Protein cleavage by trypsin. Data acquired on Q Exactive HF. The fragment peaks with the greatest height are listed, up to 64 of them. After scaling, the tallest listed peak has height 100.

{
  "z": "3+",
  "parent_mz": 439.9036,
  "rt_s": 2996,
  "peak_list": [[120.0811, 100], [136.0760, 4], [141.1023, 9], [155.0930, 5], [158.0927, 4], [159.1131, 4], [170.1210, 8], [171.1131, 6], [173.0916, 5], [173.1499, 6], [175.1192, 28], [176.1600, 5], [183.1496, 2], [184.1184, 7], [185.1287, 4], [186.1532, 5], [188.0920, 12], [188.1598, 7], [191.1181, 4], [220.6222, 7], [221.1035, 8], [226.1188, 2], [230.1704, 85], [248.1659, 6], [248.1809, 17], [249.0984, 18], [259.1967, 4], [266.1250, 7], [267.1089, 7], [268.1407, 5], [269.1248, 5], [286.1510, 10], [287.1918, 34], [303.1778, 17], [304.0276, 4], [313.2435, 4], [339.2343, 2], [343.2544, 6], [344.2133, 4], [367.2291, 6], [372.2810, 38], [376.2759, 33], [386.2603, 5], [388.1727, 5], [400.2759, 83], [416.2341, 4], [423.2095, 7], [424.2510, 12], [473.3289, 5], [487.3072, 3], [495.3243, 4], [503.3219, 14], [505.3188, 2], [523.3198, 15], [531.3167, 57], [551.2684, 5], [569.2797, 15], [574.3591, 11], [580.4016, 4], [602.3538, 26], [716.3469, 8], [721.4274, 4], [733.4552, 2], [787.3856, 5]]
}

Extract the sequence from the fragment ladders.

For the precursor at m/z 439.9036 in charge state 3+, the neutral mass is 1316.689 Da.

The y ions, taken from the C-terminus, build up from water plus a proton (19.018):
y1 175.1192: +156.1014 = R
y2 303.1778: +128.0586 = Q
y4 569.2797: +266.1019 = maybe E + H; order not shown
y5 716.3469: +147.0672 = F
y6 787.3856: +71.0387 = A
Remaining mass between the last y ion and MH+: 530.31 = unidentified residues

Beginning at a proton (1.007), read the b ions from the N-terminus:
b1 287.1918: +286.1845 = G with the terminal +229.16
b2 400.2759: +113.0841 = L/I
b3 531.3167: +131.0408 = M
b4 602.3538: +71.0371 = A

Partial sequence: [+229.1629]-GLMAF<gap 266.1019>QR. L = Leu or Ile.

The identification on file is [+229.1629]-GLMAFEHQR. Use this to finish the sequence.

- EH: calculated 266.102, observed 266.1019
Its calculated mass is 1316.686 Da, and the precursor gives 1316.689.

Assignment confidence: firm
Peaks accounted for:
175.1192 y1
303.1778 y2
220.6222 y3 2+
569.2797 y4
716.3469 y5
787.3856 y6
287.1918 b1
400.2759 b2
531.3167 b3
602.3538 b4
158.0927 y1-NH3
286.1510 y2-NH3
423.2095 y3-NH3
551.2684 y4-H2O
259.1967 a1
372.2810 a2
503.3219 a3
574.3591 a4
249.0984 int(EH-H2O)
266.1250 int(HQ)
267.1089 int(EH)
120.0811 immonium F
230.1704 intact tag